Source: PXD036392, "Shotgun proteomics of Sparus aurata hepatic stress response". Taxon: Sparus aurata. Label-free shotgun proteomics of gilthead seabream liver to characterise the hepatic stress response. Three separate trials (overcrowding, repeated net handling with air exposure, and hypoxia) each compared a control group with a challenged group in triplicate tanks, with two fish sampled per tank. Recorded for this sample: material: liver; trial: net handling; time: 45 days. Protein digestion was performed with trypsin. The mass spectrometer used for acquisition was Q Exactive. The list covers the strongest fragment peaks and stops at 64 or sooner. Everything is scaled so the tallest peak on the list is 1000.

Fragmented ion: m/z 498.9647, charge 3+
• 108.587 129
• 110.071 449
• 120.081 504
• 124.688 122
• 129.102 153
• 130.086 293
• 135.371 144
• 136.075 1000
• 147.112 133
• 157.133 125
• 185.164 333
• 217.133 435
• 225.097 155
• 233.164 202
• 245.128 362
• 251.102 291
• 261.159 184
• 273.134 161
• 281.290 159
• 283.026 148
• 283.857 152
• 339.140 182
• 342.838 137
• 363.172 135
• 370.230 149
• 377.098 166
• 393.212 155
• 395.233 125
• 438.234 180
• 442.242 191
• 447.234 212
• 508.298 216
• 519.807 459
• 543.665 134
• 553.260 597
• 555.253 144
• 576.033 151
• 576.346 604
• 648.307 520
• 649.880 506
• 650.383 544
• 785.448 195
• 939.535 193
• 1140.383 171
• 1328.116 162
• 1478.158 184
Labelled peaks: y10^2+ at 576.346 | y11^2+ M+1 at 650.383 | y11^2+ at 649.880 | immonium F at 120.081 | y9^2+ at 519.807 | y4-17 at 508.298 | y8 at 939.535 | y6^2+ at 370.230
Proposed peptide: VPFLVAETLPRPR (0.90)
Calculated monoisotopic mass: 1493.8718 Da
Share of listed intensity explained: 26%
Bond coverage: 5 of 12
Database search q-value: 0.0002
Taxon: Sparus aurata
Measured neutral mass: 1493.872 Da
Order not fixed by the main ion series: V1-P2, A6-E7, T8-R13